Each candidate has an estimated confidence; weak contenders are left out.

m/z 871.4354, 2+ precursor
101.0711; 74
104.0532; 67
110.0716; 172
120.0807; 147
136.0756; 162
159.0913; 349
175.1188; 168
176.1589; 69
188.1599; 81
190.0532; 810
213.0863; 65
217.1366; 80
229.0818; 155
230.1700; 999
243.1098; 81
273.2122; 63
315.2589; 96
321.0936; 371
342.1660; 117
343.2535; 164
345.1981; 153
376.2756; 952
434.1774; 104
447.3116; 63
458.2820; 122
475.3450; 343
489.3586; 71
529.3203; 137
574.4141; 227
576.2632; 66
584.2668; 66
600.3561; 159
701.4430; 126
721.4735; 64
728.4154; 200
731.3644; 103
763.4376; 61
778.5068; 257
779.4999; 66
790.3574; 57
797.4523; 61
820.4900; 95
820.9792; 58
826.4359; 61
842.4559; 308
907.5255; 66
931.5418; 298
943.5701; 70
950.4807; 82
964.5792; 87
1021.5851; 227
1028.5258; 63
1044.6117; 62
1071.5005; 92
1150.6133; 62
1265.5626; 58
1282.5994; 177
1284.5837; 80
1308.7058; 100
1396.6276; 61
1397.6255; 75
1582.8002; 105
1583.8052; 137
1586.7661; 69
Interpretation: (ac)-M(ox)MLGTEGGEGFVVK(tmt)
Match confidence: 95%
Modified residues: acetylation on the N-terminus, oxidation on M1 and a TMT 6/10/11-plex tag on K14
Chemical formula: C73[13C]4H125N16[15N]O24S2
Calculated mass: 1740.8629 Da
Mass error: -3.8 ppm
Share of listed intensity explained: 47%
Bond coverage: 11 of 13
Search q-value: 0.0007
Protein match: Heterogeneous nuclear ribonucleoprotein H (HNRNPH1, P31943)
Location: 1-14
Species: Homo sapiens
Measured neutral mass: 1740.856 Da
Fragment annotation: 230.17 -> cleaved tag; 376.28 -> y1; 190.05 -> b1; 321.09 -> b2; 475.35 -> y2; 778.51 -> y5; 574.41 -> y3; 1021.59 -> y8; 120.08 -> F immonium; 434.18 -> b3; 1308.71 -> y11; 964.58 -> y7; 104.05 -> M immonium; 721.47 -> y4; 1150.61 -> y9

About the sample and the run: Sample from Homo sapiens. Recorded for this sample: run type: fraction series; material: synovial tissue; mixed groups: rheumatoid arthritis pools and osteoarthritis pools; extract: high pH reversed-phase peptide fraction. The peptides result from digestion with trypsin. The instrument in this experiment was Q Exactive; ions were fragmented by HCD.